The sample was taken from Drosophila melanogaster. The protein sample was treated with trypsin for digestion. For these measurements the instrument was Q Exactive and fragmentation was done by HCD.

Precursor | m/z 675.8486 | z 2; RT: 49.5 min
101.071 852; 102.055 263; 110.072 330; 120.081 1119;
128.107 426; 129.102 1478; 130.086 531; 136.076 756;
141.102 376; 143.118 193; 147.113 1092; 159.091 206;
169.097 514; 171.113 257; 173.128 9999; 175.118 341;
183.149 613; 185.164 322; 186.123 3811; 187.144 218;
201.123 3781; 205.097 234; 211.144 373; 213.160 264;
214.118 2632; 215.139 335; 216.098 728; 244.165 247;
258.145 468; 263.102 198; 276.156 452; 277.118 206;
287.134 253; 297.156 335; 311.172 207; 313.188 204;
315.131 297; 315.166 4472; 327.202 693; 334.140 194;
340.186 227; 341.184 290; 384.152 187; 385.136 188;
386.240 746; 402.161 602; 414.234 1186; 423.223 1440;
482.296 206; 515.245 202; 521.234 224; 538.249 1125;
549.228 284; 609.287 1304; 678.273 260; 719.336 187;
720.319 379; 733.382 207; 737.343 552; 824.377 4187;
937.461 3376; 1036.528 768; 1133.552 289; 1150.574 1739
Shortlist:
* TVNVISQADFEK (confidence 99%)
Calculated mass: 1349.6827 Da; Error: -0.0 ppm; Bonds covered: 10 of 11; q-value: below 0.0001
Ion assignments:
| m/z | ion |
|---|---|
| 147.113 | y1 |
| 276.156 | y2 |
| 423.223 | y3 |
| 538.249 | y4 |
| 609.287 | y5 |
| 737.343 | y6 |
| 824.377 | y7 |
| 937.461 | y8 |
| 1036.528 | y9 |
| 1150.574 | y10 |
| 201.123 | b2 |
| 315.166 | b3 |
| 414.234 | b4 |
| 129.102 | y1-18 |
| 130.086 | y1-17 |
| 258.145 | y2-18 |
| 719.336 | y6-18 |
| 720.319 | y6-17 |
| 1133.552 | y10-17 |
| 297.156 | b3-18 |
| 173.128 | a2 |
| 386.240 | a4 |
| 185.164 | VI-28 internal |
| 186.123 | VN-28 internal |
| 213.160 | VI internal |
| 214.118 | VN internal |
| 216.098 | SQ internal |
| 263.102 | DF internal |
| 277.118 | FE internal |
| 287.134 | SQA internal |
| 313.188 | VNV internal |
| 315.131 | QAD internal |
| 327.202 | NVI internal |
| 334.140 | ADF internal |
| 402.161 | SQAD internal |
| 101.071 | immonium Q |
| 102.055 | immonium E |
| 120.081 | immonium F |